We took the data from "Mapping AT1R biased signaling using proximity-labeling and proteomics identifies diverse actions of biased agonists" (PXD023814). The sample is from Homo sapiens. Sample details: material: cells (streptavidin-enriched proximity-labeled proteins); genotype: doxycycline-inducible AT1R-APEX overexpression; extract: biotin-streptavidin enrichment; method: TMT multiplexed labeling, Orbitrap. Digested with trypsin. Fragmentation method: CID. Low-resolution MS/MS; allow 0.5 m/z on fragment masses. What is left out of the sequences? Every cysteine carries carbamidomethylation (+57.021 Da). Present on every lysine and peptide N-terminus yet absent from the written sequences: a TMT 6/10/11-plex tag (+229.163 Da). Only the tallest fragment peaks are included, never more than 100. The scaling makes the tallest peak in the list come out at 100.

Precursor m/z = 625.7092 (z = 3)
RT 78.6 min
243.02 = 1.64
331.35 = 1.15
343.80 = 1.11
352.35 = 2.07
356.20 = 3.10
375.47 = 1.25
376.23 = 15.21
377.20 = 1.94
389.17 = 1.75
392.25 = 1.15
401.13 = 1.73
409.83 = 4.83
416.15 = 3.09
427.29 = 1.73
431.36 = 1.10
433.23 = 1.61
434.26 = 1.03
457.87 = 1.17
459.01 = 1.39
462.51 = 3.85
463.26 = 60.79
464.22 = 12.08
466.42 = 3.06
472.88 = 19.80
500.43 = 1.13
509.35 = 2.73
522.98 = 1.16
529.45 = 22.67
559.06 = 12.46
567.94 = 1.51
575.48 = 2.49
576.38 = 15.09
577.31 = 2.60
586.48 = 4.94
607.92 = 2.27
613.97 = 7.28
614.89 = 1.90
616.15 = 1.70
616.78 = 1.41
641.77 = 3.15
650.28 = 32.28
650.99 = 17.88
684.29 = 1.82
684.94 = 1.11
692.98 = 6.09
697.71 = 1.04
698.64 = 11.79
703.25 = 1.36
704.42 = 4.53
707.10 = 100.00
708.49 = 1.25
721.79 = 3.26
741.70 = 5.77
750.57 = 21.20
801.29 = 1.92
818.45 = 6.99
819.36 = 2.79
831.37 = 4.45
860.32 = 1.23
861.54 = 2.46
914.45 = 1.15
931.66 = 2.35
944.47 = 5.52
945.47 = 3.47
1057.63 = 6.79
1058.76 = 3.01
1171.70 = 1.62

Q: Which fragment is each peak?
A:
y1+ 376.23
y1+ isotope 377.20
y5++ 409.83
y2+ 463.26
y2+ isotope 464.22
y6++ 466.42
b6++ 472.88
b7++ 529.45
y3+ 576.38
b8++ 586.48
b9++ 650.28
y9++ 650.99
y4+ 704.42
b10++ 707.10
b11++ 750.57
y5+ 818.45
y5+ isotope 819.36
b5+ 831.37
y6+ 931.66
b6+ 944.47
b6+ isotope 945.47
b7+ 1057.63
b7+ isotope 1058.76

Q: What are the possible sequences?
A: TPFQQIINQISK - 0.99

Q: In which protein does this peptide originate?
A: Dual specificity protein kinase TTK (TTK, P33981), residues 732 to 743.

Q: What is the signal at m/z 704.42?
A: The peak at m/z 704.42 is the ion y4+, which here means the last 4 residues (QISK), charge 1+.

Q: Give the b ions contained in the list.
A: b5, b6, b7, b8, b9, b10 and b11.

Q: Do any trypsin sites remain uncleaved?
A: Missed sites: 0.